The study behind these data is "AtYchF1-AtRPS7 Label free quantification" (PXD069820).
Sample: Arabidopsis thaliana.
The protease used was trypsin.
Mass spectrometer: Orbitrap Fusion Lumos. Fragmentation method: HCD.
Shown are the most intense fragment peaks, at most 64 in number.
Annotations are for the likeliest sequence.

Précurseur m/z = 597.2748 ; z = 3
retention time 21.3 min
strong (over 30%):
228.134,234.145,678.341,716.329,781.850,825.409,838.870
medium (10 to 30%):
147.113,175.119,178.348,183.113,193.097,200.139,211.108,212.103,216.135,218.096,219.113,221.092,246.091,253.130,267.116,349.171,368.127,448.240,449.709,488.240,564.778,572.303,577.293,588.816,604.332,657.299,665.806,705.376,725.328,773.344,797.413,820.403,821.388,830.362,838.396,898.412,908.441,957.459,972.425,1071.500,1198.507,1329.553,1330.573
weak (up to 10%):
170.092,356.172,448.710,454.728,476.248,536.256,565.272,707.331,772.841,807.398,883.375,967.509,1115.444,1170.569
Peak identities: 147.113: y1 | 200.139: a2 | 211.108: b2-17 | 216.135: y2-18 | 218.096: internal-NM-28 | 228.134: b2 | 234.145: y2 | 246.091: internal-NM | 349.171: y3 | 448.240: y4 | 536.256: y10(2+) | 604.332: y6 | 657.299: y12-17(2+) | 665.806: y12(2+) | 705.376: y7 | 707.331: y13-18(2+) | 716.329: y13(2+) | 772.841: y14-18(2+) | 773.344: y14-18(2+) 13C | 781.850: y14(2+) | 820.403: y8 | 830.362: y15-17(2+) | 838.870: y15(2+) | 957.459: y9 | 1071.500: y10 | 1170.569: y11
Likeliest peptide: INMTC[Carbamidomethyl]VNHDTGVVDSK
Assignment confidence: probable
Lower-ranked matches: none
Modifications: carbamidomethylation on C5; Calculated monoisotopic mass: 1788.8135 Da; Mass error: -6.1 ppm; Observed mass: 1788.803 Da; Order taken from the database: G11-V12